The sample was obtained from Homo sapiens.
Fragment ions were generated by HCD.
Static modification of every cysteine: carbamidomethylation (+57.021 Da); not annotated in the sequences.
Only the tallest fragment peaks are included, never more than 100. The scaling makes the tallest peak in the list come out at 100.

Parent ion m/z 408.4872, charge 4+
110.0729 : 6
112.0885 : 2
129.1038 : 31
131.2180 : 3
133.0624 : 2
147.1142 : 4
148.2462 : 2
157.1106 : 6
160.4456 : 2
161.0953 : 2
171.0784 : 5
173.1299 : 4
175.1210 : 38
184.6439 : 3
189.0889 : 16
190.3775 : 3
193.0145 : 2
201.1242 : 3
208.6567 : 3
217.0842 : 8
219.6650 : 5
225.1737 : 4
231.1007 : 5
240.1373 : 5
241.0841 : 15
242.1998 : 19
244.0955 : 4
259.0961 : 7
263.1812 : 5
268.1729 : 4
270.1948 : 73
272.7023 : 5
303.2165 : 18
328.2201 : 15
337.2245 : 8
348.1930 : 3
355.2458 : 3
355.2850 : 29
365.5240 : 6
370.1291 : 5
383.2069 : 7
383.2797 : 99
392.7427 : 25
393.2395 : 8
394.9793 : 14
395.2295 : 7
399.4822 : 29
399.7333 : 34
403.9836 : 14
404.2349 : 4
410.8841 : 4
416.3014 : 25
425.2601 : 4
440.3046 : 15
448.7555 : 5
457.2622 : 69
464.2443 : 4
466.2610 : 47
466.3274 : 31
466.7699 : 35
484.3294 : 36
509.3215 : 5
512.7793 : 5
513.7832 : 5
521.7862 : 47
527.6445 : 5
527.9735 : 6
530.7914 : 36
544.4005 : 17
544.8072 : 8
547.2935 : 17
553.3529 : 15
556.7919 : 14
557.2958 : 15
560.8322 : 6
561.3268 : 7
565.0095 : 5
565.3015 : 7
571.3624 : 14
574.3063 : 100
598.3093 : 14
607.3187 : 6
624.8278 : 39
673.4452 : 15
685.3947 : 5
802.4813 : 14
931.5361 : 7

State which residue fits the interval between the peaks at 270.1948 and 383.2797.
Measured gap 113.0849 versus residue mass 113.0841: a match to leucine or isoleucine (L/I).

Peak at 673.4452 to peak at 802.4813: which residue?
They sit 129.0361 apart, and that matches glutamate (E) (residue mass 129.0426).

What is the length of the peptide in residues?
Residue count: 13.

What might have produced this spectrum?
RILTSEEEEKLKR
Confidence in the match: 0.99

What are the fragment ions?
175.1210: y_1 | 303.2165: y_2 | 416.3014: y_3 | 208.6567: y_3 2+ | 544.4005: y_4 | 272.7023: y_4 2+ | 673.4452: y_5 | 337.2245: y_5 2+ | 802.4813: y_6 | 931.5361: y_7 | 530.7914: y_8 2+ | 574.3063: y_9 2+ | 383.2069: y_9 3+ | 624.8278: y_10 2+ | 270.1948: b_2 | 383.2797: b_3 | 484.3294: b_4 | 571.3624: b_5 | 157.1106: y_1-H2O | 328.2201: y_5-H2O 2+ | 392.7427: y_6-H2O 2+ | 457.2622: y_7-H2O 2+ | 521.7862: y_8-H2O 2+ | 565.3015: y_9-H2O 2+ | 553.3529: b_5-H2O | 242.1998: a_2 | 355.2850: a_3 | 403.9836: p-H2O 4+ | 404.2349: p-NH3 4+ | 161.0953: internal TS-CO | 171.0784: internal TS-H2O | 189.0889: internal TS | 217.0842: internal SE | 231.1007: internal EE-CO | 241.0841: internal EE-H2O | 259.0961: internal EE | 112.0885: imm. R-NH3

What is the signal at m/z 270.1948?
m/z 270.1948 is identified as b_2, representing the first 2 residues (RI), charge 1+.

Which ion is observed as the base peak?
That's y_9 2+ at m/z 574.3063, in other words the last 9 residues (SEEEEKLKR), charge 2+.

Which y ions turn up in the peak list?
y1, y2, y3, y4, y5, y6, y7, y8, y9 and y10.